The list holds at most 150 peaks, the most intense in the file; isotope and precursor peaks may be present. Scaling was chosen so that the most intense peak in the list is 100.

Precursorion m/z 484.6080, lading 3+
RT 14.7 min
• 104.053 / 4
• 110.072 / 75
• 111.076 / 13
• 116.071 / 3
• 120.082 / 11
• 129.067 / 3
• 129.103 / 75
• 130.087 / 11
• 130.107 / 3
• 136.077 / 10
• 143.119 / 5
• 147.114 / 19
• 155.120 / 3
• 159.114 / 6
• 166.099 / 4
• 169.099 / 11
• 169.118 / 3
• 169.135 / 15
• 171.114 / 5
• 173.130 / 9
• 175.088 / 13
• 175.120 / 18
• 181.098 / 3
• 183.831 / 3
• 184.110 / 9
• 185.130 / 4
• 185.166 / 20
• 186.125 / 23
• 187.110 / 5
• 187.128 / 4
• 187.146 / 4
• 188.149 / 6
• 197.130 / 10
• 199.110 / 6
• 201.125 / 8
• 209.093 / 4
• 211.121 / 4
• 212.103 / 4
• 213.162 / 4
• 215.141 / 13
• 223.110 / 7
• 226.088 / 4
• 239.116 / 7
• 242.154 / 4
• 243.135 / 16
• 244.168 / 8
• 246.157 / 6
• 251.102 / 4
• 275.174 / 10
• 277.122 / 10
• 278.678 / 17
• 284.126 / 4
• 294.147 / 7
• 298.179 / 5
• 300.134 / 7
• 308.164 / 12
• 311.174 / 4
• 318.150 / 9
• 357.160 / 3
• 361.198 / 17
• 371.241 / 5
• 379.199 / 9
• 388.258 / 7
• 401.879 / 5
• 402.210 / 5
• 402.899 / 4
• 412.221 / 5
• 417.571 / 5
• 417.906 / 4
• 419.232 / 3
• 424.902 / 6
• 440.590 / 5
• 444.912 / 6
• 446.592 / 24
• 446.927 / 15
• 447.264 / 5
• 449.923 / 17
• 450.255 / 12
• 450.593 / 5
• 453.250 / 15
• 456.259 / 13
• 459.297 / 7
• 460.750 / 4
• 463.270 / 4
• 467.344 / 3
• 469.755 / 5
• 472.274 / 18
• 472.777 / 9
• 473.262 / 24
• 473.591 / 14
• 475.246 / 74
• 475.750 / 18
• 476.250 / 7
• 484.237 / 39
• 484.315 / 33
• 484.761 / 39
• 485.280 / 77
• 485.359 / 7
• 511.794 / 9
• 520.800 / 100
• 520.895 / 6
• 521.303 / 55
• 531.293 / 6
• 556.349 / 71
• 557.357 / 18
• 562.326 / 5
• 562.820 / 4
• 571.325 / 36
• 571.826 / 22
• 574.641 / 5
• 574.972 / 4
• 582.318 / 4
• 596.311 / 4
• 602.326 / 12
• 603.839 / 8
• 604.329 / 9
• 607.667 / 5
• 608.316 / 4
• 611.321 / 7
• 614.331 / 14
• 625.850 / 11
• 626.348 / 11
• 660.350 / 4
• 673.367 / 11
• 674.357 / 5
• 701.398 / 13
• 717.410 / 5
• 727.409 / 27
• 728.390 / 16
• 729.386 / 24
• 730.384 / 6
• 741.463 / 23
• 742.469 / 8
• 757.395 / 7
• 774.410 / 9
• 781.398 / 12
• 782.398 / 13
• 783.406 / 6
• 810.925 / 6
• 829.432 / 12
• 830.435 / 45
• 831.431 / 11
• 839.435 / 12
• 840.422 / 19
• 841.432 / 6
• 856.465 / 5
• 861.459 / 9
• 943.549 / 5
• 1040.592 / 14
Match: NPVTPW[Oxidation]GKPALGAK
Probability: 90%
Other possibilities: none
Error: +6.1 ppm; Intensity explained: 33%; Taxon: Acididesulfobacillus acetoxydans; Measured neutral mass: 1450.802 Da
Peak annotations: y1-H2O = 129.103; y1-NH3 = 130.087; y1-H2O+i = 130.107; y1 = 147.114; a2 = 184.110; y2-NH3 = 201.125; b2 = 212.103; y3 = 275.174; y6(2+) = 278.678; b3-NH3 = 294.147; internal PVT = 298.179; b3 = 311.174; internal PW[Oxidation]G = 357.160; y8(2+) = 371.241; y4 = 388.258; b4 = 412.221; y13(3+) = 446.592; y13(3+)+i = 446.927; y13(3+)+2i = 447.264; y5 = 459.297; y9(2+) = 472.274; y9(2+)+i = 472.777; y10(2+) = 520.800; y10(2+)+i = 521.303; y6 = 556.349; y6+i = 557.357; y11-H2O(2+) = 562.326; y11-NH3(2+) = 562.820; y11(2+) = 571.325; y11(2+)+i = 571.826; y8 = 741.463; y8+i = 742.469; y9 = 943.549; y10 = 1040.592

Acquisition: Sample origin: Acididesulfobacillus acetoxydans. Conditions of this sample: strain: DSM 29876; material: cells; medium: anoxic basal medium with glycerol and yeast extract; time: mid-exponential phase; treatment: nitrate as electron acceptor (20 mM nitrate). Digested with trypsin. Acquisition: HCD on Orbitrap Exploris 480.